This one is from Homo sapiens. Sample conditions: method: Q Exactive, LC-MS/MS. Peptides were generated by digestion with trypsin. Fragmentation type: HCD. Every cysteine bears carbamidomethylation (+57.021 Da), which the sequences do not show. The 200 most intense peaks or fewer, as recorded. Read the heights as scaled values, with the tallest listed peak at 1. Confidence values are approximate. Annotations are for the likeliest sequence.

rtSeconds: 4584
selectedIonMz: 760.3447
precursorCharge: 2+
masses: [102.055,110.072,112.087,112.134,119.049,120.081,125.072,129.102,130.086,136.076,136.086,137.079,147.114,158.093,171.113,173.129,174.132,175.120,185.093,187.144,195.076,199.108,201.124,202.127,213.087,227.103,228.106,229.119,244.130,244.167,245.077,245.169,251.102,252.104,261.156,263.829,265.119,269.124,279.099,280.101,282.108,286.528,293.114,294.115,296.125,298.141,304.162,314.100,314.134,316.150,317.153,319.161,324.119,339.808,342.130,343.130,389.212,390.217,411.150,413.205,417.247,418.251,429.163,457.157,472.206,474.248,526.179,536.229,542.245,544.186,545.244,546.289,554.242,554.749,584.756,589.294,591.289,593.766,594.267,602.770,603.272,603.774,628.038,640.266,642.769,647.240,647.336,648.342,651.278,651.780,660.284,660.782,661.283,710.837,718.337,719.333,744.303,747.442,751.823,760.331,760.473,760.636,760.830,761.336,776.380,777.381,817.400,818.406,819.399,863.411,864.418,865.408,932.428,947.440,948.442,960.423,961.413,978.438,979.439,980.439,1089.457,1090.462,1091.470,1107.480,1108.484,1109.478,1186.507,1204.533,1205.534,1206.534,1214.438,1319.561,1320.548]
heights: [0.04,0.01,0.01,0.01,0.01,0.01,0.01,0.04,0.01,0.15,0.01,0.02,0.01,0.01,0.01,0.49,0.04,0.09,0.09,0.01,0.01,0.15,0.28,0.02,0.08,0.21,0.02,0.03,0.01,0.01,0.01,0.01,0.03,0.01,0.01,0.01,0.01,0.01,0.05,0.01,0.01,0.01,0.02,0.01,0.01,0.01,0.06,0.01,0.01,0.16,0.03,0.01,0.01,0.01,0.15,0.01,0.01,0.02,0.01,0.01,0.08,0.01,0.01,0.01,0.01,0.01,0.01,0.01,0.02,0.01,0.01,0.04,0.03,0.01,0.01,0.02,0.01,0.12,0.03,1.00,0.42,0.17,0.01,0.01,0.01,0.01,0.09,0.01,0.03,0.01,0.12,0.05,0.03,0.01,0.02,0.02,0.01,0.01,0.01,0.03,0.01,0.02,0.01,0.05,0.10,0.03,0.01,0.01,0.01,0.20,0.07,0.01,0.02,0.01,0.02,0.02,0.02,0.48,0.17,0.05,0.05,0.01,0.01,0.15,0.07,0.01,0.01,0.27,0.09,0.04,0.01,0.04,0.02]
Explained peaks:
175.120: y1
304.162: y2
417.247: y3
546.289: y4
647.336: y5
776.380: y6
863.411: y7
978.438: y8
1107.480: y9
554.242: y9^2
1204.533: y10
602.770: y10^2
1319.561: y11
660.284: y11^2
201.124: b2
316.150: b3
413.205: b4
542.245: b5
744.303: b7
158.093: y1-NH3
960.423: y8-H2O
961.413: y8-NH3
545.244: y9-H2O^2
593.766: y10-H2O^2
651.278: y11-H2O^2
298.141: b3-H2O
173.129: a2
751.823: p-NH3^2
185.093: internal DP-CO
199.108: internal PE-CO
213.087: internal DP
227.103: internal PE
229.119: internal LD
245.077: internal EN(deam)
324.119: internal DPE-H2O
342.130: internal DPE
429.163: internal PEN(deam)S
457.157: internal DPEN(deam)
102.055: imm E
112.087: imm R-NH3
174.132: a2 M+1
202.127: b2 M+1
228.106: internal PE M+1
317.153: b3 M+1
343.130: internal DPE M+1
418.251: y3 M+1
594.267: y10-H2O^2 M+1
603.272: y10^2 M+1
603.774: y10^2 M+2
648.342: y5 M+1
651.780: y11-H2O^2 M+1
660.782: y11^2 M+1
661.283: y11^2 M+2
777.381: y6 M+1
864.418: y7 M+1
979.439: y8 M+1
980.439: y8 M+2
1108.484: y9 M+1
1109.478: y9 M+2
1205.534: y10 M+1
1206.534: y10 M+2
Candidate sequences:
1. SLDPEN(deam)SETELER - near certain
Elemental formula: C61H98N16O29
Calculated mass: 1518.6686 Da
Precursor error: +4.1 ppm
Intensity explained: 85%
Protein's organism: Homo sapiens
Measured neutral mass: 1518.675 Da